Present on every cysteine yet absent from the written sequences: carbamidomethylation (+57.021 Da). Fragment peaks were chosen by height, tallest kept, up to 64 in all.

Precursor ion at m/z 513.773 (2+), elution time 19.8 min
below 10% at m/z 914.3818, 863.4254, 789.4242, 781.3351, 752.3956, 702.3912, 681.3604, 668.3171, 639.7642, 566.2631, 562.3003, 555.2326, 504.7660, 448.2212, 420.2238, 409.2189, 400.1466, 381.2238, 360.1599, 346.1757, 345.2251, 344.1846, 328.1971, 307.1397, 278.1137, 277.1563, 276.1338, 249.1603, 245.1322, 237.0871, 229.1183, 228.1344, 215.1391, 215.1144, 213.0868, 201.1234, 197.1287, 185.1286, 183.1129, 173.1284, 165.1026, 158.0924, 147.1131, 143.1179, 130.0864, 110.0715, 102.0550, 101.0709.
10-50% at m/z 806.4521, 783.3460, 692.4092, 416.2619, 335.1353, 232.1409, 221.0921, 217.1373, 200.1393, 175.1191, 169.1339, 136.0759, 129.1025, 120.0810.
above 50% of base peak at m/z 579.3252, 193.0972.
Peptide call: GYNIYAIGR - 99%
Mods: none; Formula: C47H71N13O13; Organism: Vibrio cholerae
Assigned peaks: 136.08 (immonium Y); 158.09 (y1-NH3+); 175.12 (y1+); 185.13 (internal AI); 193.10 (a2+); 200.14 (internal NI-CO); 215.11 (y2-NH3+); 221.09 (b2+); 228.13 (internal NI); 232.14 (y2+); 249.16 (internal IY-CO); 277.16 (internal IY); 278.11 (internal YN); 307.14 (a3+); 328.20 (y3-NH3+); 335.14 (b3+); 345.23 (y3+); 416.26 (y4+); 420.22 (a4+); 448.22 (b4+); 504.77 (prec-H2O++); 562.30 (y5-NH3+); 579.33 (y5+); 692.41 (y6+); 789.42 (y7-NH3+); 806.45 (y7+)
Probably co-isolated: LMDLGCYR [z=2] - 245.13 (b2+); 360.16 (b3+); 555.23 (y4+); 668.32 (y5+); 783.35 (y6+); 914.38 (y7+)

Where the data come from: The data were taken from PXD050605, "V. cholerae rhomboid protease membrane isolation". The biological material was derived from Vibrio cholerae O1 biovar El Tor str. N16961. Membrane fractions of Vibrio cholerae wild type, a glpG deletion mutant and an rssP insertion mutant were compared by label-free proteomics. The aim was to find proteins that need the rhomboid proteases GlpG or RssP for membrane localization. Experimental condition: strain: N16961; material: membrane fraction; fraction: gel band 10. Proteins were proteolysed with trypsin. Measurements were performed with Orbitrap Fusion Lumos as the instrument.